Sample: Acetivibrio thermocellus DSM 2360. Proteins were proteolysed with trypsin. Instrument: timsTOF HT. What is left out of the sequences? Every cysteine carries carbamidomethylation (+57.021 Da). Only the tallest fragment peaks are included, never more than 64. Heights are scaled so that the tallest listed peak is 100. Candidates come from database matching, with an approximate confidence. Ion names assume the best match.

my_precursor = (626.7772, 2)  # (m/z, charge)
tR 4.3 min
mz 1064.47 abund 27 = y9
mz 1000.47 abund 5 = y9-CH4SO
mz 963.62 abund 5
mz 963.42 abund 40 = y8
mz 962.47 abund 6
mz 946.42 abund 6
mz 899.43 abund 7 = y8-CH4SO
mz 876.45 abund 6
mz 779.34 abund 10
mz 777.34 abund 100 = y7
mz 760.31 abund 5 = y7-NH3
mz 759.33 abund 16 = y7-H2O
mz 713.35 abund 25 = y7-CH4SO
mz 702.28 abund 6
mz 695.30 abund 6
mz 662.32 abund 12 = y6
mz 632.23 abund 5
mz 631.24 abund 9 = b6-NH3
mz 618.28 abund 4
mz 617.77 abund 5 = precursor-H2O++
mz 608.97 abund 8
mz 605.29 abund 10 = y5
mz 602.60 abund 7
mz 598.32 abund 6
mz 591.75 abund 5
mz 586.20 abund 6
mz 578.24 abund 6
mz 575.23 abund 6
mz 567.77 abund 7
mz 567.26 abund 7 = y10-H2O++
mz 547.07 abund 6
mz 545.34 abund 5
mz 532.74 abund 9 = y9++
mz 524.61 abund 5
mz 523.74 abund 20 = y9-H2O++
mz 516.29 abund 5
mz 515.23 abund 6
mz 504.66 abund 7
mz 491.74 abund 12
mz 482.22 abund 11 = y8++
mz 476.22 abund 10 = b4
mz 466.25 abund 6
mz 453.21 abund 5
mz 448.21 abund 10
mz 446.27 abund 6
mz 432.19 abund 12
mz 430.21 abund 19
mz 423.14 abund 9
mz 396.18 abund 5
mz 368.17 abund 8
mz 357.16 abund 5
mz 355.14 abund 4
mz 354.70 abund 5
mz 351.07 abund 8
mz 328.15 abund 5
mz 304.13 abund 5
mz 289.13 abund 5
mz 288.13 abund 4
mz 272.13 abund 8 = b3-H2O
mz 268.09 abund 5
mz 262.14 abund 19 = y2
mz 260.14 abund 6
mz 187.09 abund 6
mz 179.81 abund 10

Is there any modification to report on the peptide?
Yes, the peptide carries deamidation on N5 and oxidation on M8.

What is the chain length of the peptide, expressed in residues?
11 residues in total.

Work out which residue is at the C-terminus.
Lysine, i.e. K.

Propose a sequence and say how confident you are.
TSTWN[Deamidated]GPM[Oxidation]VDK (90%); alternatively TSTWN[Deamidated]GP[Oxidation]MVDK (10%)